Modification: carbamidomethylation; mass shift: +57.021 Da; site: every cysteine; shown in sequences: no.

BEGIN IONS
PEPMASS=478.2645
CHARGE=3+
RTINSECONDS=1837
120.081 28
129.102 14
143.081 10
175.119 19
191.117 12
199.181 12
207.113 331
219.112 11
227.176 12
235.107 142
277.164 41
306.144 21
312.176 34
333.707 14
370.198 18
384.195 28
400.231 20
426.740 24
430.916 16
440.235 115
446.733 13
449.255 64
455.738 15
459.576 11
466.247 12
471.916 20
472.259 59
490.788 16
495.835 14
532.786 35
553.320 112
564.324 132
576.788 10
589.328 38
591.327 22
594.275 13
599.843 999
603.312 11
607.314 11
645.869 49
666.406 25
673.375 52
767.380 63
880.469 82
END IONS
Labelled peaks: 175.119 y_1 +R | 312.176 y_2 +H | 440.235 y_3 +Q | 553.320 y_4 +I | 277.164 y_4^2 | 666.406 y_5 +I | 333.707 y_5^2 | 490.788 y_8^2 +RSA | 564.324 y_9^2 +F | 599.843 y_10^2 +A | 400.231 y_10^3 | 673.375 y_11^2 +F | 449.255 y_11^3 | 235.107 b_2 +SF | 306.144 b_3 +A | 767.380 b_7 | 384.195 b_7^2 | 880.469 b_8 +I | 591.327 y_10-NH3^2 | 207.113 a_2 | 472.259 p-H2O^3 | 191.117 int FA-CO | 199.181 int II-CO | 219.112 int FA | 227.176 int II | 120.081 imm. F
Top hit: SFAFRSAIIQHR [high]
Modified residues: none | Elemental formula: C65H101N21O16 | Precursor error: -1.3 ppm | Bonds covered: 9 of 11 | Neutral mass: 1431.772 Da | Order taken from the database: R5-A7

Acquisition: Sample conditions: run type: standard. Peptides were fragmented with HCD. Material: synthetic peptides.